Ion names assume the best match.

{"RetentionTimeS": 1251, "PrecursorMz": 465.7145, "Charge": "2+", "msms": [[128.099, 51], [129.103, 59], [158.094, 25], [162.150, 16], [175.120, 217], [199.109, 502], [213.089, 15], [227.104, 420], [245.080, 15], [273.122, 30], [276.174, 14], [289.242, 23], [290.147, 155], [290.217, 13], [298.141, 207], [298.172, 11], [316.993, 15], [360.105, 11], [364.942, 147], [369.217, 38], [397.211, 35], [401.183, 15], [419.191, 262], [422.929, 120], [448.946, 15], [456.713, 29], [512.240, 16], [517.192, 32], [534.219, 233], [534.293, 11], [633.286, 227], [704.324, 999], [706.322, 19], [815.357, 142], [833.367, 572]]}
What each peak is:
* 175.120 = y1 +R
* 290.147 = y2 +D
* 419.191 = y3 +E
* 534.219 = y4 +D
* 633.286 = y5 +V
* 704.324 = y6 +A
* 833.367 = y7 +E
* 227.104 = b2 +PE
* 298.141 = b3 +A
* 397.211 = b4 +V
* 512.240 = b5 +D
* 158.094 = y1-NH3
* 273.122 = y2-NH3
* 401.183 = y3-H2O
* 517.192 = y4-NH3
* 815.357 = y7-H2O
* 199.109 = a2
* 369.217 = a4
* 456.713 = p-H2O++
* 245.080 = int DE
* 360.105 = int DED
Sequences that fit: {"PEAVDEDR": "very high, 99%"}
Chemical formula: C37H59N11O17 | Mass error: +5.8 ppm | Bonds covered: 7 of 7 | Organism: Homo sapiens | Measured neutral mass: 929.414 Da | Order not fixed by the main ion series: none

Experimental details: Material from Homo sapiens was analysed. Fragmentation used: HCD.